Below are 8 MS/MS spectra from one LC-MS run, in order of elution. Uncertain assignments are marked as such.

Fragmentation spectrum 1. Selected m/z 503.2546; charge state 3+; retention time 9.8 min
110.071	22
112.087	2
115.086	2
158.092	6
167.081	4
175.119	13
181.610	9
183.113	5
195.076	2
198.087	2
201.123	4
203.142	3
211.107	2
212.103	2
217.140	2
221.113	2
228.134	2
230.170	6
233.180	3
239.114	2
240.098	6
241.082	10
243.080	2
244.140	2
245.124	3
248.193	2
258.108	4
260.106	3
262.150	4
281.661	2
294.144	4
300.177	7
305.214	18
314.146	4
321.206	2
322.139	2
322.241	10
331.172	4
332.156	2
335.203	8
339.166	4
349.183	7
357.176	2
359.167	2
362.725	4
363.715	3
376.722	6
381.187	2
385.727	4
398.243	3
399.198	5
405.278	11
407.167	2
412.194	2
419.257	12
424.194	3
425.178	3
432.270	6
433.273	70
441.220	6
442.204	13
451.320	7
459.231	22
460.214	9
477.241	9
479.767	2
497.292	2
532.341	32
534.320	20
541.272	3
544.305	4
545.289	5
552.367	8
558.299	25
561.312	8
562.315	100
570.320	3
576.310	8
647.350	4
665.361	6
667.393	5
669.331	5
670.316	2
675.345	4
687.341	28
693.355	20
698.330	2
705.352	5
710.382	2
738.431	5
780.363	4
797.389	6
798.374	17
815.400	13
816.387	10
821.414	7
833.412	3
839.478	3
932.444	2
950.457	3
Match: no peptide assigned

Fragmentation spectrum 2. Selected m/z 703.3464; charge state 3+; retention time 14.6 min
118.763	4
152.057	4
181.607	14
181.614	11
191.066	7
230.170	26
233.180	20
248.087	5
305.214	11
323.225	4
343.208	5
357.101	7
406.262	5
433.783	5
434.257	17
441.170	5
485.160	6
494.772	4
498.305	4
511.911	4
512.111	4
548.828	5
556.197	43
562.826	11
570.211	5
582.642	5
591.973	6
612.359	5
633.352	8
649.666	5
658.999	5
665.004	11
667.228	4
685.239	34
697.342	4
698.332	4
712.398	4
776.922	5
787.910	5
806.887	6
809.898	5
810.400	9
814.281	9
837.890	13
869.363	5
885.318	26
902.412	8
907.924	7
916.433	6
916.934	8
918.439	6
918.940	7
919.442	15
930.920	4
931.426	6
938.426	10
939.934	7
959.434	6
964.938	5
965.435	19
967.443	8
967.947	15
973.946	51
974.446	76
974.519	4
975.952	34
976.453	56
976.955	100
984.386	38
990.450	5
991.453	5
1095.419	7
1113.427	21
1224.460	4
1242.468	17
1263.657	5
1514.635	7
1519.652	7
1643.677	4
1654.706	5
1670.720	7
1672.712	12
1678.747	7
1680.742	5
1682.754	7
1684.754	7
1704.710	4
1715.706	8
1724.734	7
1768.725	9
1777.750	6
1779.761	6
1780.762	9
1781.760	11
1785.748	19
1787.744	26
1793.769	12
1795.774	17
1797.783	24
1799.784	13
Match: unknown

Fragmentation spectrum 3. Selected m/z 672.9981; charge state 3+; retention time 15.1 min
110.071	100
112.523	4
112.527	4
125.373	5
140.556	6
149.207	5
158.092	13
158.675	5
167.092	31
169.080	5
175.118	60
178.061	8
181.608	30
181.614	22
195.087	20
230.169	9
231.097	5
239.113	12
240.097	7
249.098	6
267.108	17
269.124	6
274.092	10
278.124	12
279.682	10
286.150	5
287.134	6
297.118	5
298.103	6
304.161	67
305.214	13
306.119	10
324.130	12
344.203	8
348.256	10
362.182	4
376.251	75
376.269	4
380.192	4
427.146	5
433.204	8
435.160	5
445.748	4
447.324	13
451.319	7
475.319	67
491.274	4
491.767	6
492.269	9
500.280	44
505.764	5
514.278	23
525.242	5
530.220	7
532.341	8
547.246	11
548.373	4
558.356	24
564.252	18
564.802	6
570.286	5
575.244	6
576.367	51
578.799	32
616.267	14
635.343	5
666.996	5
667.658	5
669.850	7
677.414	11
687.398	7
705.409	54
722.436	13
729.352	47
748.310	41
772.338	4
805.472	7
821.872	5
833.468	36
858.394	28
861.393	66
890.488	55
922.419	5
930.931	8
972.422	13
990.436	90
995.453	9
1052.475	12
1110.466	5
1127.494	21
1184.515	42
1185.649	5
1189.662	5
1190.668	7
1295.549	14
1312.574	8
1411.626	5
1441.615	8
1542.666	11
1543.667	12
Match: (tmtpro)-AVTEQGHELSNEERN - 90%
Modifications: a TMTpro tag on the N-terminus
Molecular formula: C76[13C]7H134N24[15N]2O32
Explained intensity: 65%
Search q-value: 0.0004
Taxon: Homo sapiens
Peak assignments:
| m/z | ion |
|---|---|
| 110.07 | imm H |
| 167.09 | int. GH-CO |
| 195.09 | int. GH |
| 231.10 | int. TE |
| 239.11 | int. HE-CO |
| 249.10 | int. HE-H2O |
| 267.11 | int. HE |
| 286.15 | int. ER |
| 305.21 | cleaved tag |
| 306.12 | int. GHE-H2O |
| 324.13 | int. GHE |
| 348.26 | a1 |
| 362.18 | int. HEL-H2O |
| 376.25 | b1 |
| 380.19 | int. HEL |
| 447.32 | a2 |
| 475.32 | b2 |
| 505.76 | b7-NH3²⁺ |
| 514.28 | b7²⁺ |
| 530.22 | y4-NH3 |
| 547.25 | y4 |
| 548.37 | a3 |
| 558.36 | b3-H2O |
| 564.25 | y9²⁺ |
| 570.29 | b8-NH3²⁺ |
| 576.37 | b3 |
| 578.80 | b8²⁺ |
| 635.34 | b9²⁺ |
| 667.00 | precursor-H2O³⁺ |
| 669.85 | b10-H2O²⁺ |
| 677.41 | a4 |
| 687.40 | b4-H2O |
| 705.41 | b4 |
| 748.31 | y6 |
| 805.47 | a5 |
| 833.47 | b5 |
| 861.39 | y7 |
| 890.49 | b6 |
| 972.42 | y8-H2O |
| 990.44 | y8 |
| 1110.47 | y9-NH3 |
| 1127.49 | y9 |
| 1184.52 | y10 |
| 1295.55 | y11-NH3 |
| 1312.57 | y11 |
| 1441.62 | y12 |
| 1542.67 | y13 |
| 1543.67 | y13 13C |

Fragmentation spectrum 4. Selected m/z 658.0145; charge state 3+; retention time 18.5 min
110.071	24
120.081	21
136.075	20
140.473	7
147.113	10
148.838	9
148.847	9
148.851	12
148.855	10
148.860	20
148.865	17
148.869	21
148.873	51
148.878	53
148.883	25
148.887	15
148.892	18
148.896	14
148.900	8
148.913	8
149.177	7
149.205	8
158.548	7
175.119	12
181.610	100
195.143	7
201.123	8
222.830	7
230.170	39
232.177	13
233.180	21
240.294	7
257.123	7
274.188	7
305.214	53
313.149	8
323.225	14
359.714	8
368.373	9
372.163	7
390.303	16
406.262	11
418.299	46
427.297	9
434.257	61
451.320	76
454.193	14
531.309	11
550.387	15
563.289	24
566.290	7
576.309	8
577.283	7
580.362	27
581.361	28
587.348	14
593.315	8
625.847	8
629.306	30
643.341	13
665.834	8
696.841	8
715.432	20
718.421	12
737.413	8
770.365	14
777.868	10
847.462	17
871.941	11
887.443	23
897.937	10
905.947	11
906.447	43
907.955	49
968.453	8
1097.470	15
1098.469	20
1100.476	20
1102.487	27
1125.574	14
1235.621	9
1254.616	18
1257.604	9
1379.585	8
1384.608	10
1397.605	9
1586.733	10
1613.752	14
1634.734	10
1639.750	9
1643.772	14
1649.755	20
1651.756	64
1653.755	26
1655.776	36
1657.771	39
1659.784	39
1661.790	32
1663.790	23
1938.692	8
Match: (tmtpro)-LYHEATTDTYK(tmtpro) plus a sodium ion in place of a proton (+21.982 Da), site not determined - 90%
Taxon: Homo sapiens
Peak assignments:
| m/z | ion |
|---|---|
| 110.07 | imm H |
| 136.08 | imm Y |
| 305.21 | cleaved tag |
| 359.71 | b3²⁺ |
| 390.30 | a1 |
| 418.30 | b1 |
| 451.32 | y1 |
| 563.29 | y7²⁺ |
| 581.36 | b2 |
| 629.31 | b8²⁺ |
| 715.43 | y3 |
| 718.42 | b3 |
| 777.87 | y10²⁺ |
| 847.46 | b4 |
| 1125.57 | y7 |
| 1254.62 | y8 |
| 1257.60 | b8 |

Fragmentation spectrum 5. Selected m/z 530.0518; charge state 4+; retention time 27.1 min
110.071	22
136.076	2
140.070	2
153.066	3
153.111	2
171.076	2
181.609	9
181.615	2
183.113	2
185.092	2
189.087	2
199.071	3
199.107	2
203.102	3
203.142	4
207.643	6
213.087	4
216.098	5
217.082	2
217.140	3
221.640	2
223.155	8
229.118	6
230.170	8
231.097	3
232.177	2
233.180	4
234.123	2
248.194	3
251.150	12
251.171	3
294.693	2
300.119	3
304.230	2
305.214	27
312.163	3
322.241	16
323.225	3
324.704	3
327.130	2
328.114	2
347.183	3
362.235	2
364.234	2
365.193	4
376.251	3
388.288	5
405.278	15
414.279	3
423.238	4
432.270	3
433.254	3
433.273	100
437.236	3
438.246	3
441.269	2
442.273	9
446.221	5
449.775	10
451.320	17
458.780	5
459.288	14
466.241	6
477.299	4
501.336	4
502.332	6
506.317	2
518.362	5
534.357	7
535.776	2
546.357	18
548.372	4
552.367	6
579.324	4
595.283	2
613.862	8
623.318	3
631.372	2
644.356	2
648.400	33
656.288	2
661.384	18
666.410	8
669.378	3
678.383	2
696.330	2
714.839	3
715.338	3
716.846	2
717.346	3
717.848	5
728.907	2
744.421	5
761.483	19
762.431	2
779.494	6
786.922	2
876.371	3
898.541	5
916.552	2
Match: no confident match

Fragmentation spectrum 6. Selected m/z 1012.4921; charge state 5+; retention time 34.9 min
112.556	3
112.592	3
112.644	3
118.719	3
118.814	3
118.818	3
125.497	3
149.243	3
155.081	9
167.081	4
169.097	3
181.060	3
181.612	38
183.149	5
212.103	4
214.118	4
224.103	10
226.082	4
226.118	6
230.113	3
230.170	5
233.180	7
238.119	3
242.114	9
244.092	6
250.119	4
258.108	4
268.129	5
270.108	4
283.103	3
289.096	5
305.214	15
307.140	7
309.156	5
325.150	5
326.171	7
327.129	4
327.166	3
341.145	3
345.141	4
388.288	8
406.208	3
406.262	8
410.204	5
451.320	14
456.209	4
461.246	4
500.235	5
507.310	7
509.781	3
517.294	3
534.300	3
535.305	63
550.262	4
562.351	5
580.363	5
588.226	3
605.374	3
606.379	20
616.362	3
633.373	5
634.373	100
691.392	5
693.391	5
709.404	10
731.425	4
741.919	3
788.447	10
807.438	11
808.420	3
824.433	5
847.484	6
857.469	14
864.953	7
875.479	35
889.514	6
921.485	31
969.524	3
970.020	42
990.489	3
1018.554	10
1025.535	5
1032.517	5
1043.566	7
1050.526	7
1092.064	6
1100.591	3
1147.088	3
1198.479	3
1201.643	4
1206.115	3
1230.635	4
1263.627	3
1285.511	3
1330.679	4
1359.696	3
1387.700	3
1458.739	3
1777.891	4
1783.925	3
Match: (tmtpro)-TEVPGSPAGTEGNC(cam)QEATGPSTVDTQNEPLDMK(tmtpro)EPDEEK(tmtpro) at M+1 - 90%; (tmtpro)-TEVPGSPAGTEGN(deam)C(cam)QEATGPSTVDTQNEPLDMK(tmtpro)EPDEEK(tmtpro) - 5%
Deamidation and a 13C precursor both add about 1 Da.
Modifications: a TMTpro tag on the N-terminus, carbamidomethylation on C14, a TMTpro tag on K33 and a TMTpro tag on K39
Molecular formula: C192[13C]21H341N49[15N]6O81S2
Explained intensity: 76%
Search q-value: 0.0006
Taxon: Homo sapiens
Peak assignments for the first candidate:
| m/z | ion |
|---|---|
| 155.08 | int. PG |
| 169.10 | int. PA |
| 212.10 | int. TQ-H2O |
| 224.10 | int. PGS-H2O |
| 226.08 | int. NE-H2O |
| 226.12 | int. PAG |
| 230.11 | int. TQ |
| 242.11 | int. PGS |
| 244.09 | int. NE |
| 258.11 | int. QE |
| 289.10 | int. C(cam)Q |
| 305.21 | cleaved tag |
| 326.17 | int. EVP |
| 327.13 | int. DTQ-H2O |
| 327.17 | int. PAGT |
| 341.15 | int. NEP |
| 345.14 | int. DTQ |
| 406.26 | b1 |
| 410.20 | int. PGSPA |
| 451.32 | y1 |
| 456.21 | int. PAGTE |
| 461.25 | y5²⁺ |
| 500.24 | int. PSTVD |
| 507.31 | a2 |
| 517.29 | b2-H2O |
| 535.31 | b2 |
| 562.35 | y2-H2O |
| 580.36 | y2 |
| 606.38 | a3 |
| 616.36 | b3-H2O |
| 634.37 | b3 |
| 691.39 | y3-H2O |
| 693.39 | int. MK(tmtpro)E |
| 709.40 | y3 |
| 731.43 | b4 |
| 741.92 | y7²⁺ |
| 788.45 | b5 |
| 807.44 | y8²⁺ |
| 808.42 | int. DMK(tmtpro)E |
| 824.43 | y4 |
| 847.48 | a6 |
| 857.47 | b6-H2O |
| 864.95 | y9²⁺ |
| 875.48 | b6 |
| 889.51 | int. PLDMK(tmtpro) |
| 921.49 | y5 |
| 970.02 | y11²⁺ |
| 1018.55 | int. PLDMK(tmtpro)E |
| 1025.54 | y12-H2O²⁺ |
| 1032.52 | y6-H2O |
| 1043.57 | b8 |
| 1050.53 | y6 |
| 1100.59 | b9 |
| 1147.09 | y14-NH3²⁺ |
| 1201.64 | b10 |
| 1206.12 | y15²⁺ |
| 1263.63 | y16²⁺ |
| 1330.68 | b11 |
| 1387.70 | b12 |

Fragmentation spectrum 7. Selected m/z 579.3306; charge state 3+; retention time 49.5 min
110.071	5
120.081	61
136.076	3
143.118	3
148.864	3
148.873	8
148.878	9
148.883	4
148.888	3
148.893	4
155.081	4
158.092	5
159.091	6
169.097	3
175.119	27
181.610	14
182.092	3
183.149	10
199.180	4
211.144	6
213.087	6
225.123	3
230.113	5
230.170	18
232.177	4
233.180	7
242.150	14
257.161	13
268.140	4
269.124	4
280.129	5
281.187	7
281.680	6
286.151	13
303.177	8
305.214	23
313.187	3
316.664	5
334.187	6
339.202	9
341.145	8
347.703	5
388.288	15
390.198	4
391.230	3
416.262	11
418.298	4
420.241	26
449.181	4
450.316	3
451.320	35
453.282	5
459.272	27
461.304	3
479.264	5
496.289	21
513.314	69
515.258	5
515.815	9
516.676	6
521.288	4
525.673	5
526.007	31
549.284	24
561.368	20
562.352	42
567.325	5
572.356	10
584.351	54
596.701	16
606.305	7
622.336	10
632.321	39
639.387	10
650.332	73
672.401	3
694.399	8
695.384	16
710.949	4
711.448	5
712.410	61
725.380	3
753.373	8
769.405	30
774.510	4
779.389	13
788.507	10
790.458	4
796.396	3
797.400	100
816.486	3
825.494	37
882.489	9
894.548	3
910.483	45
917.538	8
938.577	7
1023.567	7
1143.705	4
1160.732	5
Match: (tmtpro)-DETFLLQAPLQR at M+1 - 99%
Modifications: a TMTpro tag on the N-terminus
Molecular formula: C72[13C]7H128N18[15N]2O23
Explained intensity: 63%
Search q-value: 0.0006
Taxon: Homo sapiens
Peak assignments:
| m/z | ion |
|---|---|
| 120.08 | imm F |
| 158.09 | y1-NH3 |
| 169.10 | int. AP |
| 175.12 | y1 |
| 183.15 | int. PL-CO |
| 211.14 | int. PL |
| 242.15 | int. LQ |
| 257.16 | y4²⁺ |
| 286.15 | y2-NH3 |
| 303.18 | y2 |
| 305.21 | cleaved tag |
| 313.19 | int. LQA |
| 339.20 | int. PLQ |
| 416.26 | y3 |
| 420.24 | b1 |
| 496.29 | y4-NH3 |
| 513.31 | y4 |
| 521.29 | a2 |
| 549.28 | b2 |
| 567.33 | y5-NH3 |
| 584.35 | y5 |
| 622.34 | a3 |
| 632.32 | b3-H2O |
| 650.33 | b3 |
| 695.38 | y6-NH3 |
| 712.41 | y6 |
| 769.41 | a4 |
| 779.39 | b4-H2O |
| 797.40 | b4 |
| 825.49 | y7 |
| 882.49 | a5 |
| 910.48 | b5 |
| 938.58 | y8 |
| 1023.57 | b6 |

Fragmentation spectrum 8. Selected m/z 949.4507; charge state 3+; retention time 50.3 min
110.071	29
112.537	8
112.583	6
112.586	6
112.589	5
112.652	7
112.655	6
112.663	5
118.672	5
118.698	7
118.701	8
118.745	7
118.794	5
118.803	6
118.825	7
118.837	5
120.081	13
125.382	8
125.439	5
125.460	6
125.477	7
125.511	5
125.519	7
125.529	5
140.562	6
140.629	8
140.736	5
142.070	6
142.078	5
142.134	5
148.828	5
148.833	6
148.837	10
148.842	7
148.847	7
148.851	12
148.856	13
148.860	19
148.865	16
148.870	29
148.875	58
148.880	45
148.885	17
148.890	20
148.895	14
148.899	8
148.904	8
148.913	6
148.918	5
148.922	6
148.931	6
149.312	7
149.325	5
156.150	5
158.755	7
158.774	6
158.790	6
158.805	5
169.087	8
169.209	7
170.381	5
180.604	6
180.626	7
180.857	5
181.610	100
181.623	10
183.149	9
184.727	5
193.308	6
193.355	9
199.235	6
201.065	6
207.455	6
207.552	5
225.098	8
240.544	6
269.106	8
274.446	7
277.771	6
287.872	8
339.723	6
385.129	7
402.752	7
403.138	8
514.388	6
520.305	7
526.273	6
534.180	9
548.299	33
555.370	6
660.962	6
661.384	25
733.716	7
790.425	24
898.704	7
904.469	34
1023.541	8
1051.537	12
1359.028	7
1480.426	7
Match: (tmtpro)-NELENFPLNTIQHC(cam)QAVMHSC(cam) - 90%
Modifications: a TMTpro tag on the N-terminus, carbamidomethylation on C14 and carbamidomethylation on C21
Molecular formula: C114[13C]7H189N33[15N]2O38S3
Explained intensity: 20%
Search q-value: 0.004
Taxon: Homo sapiens
Peak assignments:
| m/z | ion |
|---|---|
| 110.07 | imm H |
| 120.08 | imm F |
| 385.13 | y3-H2O |
| 403.14 | y3 |
| 520.31 | a2 |
| 534.18 | y4 |
| 548.30 | b2 |
| 661.38 | b3 |
| 790.43 | b4 |
| 904.47 | b5 |
| 1023.54 | a6 |
| 1051.54 | b6 |

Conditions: Taxon: Homo sapiens. Protease for the digest: trypsin. For these measurements the instrument was Orbitrap Eclipse and fragmentation was done by HCD.